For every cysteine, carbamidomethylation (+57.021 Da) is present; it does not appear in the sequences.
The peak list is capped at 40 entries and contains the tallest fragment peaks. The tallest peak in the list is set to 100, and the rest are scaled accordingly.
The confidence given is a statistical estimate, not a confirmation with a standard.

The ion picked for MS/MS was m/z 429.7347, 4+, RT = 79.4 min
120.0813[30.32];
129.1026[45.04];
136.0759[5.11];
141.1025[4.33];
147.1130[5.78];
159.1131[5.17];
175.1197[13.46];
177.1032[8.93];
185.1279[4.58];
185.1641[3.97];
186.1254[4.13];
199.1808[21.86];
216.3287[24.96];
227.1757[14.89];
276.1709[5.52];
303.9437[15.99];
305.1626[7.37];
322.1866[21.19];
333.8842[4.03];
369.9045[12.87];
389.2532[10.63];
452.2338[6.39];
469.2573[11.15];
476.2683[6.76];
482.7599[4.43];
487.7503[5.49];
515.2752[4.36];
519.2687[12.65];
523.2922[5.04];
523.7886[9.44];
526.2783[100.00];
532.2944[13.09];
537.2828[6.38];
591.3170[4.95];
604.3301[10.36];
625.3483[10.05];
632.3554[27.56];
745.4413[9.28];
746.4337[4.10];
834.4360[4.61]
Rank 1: KFISDKDASVVGFFR (very high)
Chemical formula: C80H122N20O22 | Calculated mass: 1714.9043 Da | Precursor error: +3.2 ppm | Explained intensity: 46% | Cleavages seen: 9 of 14 | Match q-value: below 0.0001 | Measured neutral mass: 1714.910 Da | Stretches of unproven order: K1-F2, S4-D5, K6-D7, A8-V10
What each peak is:
imm(F)	120.08
y1	175.12
b3-H2O^2+	186.13
b2	276.17
y2-NH3	305.16
y2	322.19
b3	389.25
y3-NH3	452.23
y3	469.26
b9-H2O^2+	487.75
y4	526.28
b10-H2O^2+	537.28
b5	591.32
y5	625.35
b7	834.44

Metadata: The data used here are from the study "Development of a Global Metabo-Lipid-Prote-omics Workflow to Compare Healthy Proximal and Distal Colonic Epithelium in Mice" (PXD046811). The biological material was derived from Mus musculus. Experimental condition: genotype: wild type; health: healthy. Protease used: trypsin. The instrument was Q Exactive HF-X, and the fragmentation method was HCD.